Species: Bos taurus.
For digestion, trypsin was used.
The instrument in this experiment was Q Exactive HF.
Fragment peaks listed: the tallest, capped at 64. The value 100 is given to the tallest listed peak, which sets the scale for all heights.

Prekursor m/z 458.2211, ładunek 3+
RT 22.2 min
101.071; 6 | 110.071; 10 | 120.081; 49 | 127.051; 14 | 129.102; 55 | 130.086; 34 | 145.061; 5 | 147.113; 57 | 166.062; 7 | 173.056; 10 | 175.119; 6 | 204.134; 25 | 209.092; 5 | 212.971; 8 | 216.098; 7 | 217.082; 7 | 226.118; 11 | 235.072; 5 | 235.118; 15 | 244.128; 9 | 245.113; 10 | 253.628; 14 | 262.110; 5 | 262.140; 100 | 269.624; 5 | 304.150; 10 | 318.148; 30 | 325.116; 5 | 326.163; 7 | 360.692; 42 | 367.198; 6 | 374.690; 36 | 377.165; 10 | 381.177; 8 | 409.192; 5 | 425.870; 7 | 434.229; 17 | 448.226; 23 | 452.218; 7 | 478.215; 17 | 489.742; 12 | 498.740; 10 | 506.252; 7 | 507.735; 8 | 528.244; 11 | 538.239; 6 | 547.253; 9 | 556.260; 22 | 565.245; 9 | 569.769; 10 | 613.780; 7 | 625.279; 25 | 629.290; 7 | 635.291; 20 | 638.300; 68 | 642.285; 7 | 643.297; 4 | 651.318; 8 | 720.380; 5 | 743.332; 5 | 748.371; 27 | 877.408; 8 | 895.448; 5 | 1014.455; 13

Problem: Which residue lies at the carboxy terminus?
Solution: Lysine, K.

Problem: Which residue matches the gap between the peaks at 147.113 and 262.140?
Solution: gap=115.027; residue=aspartate (D); residue mass=115.027

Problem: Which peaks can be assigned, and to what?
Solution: {"immonium H": 110.071, "immonium F": 120.081, "y1-H2O": 129.102, "y1-NH3": 130.086, "y1": 147.113, "TD internal": 217.082, "b2": 235.118, "y2-H2O": 244.128, "y2-NH3": 245.113, "b4 2+": 253.628, "y2": 262.140, "b5 2+": 318.148, "b6 2+": 374.690, "y3": 377.165, "HRD internal": 409.192, "y10 3+": 425.870, "b7 2+": 448.226, "precursor-H2O 3+": 452.218, "y4": 478.215, "b8-H2O 2+": 489.742, "b8 2+": 498.740, "b4": 506.252, "HRDE internal": 538.239, "b9-H2O 2+": 547.253, "b9 2+": 556.260, "y9 2+": 569.769, "b10 2+": 613.780, "y5": 625.279, "y10-H2O 2+": 629.290, "b5": 635.291, "y10 2+": 638.300, "a6": 720.380, "b6": 748.371, "b7": 895.448}

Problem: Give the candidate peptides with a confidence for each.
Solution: PHRDELFTDDK
Confidence: 99%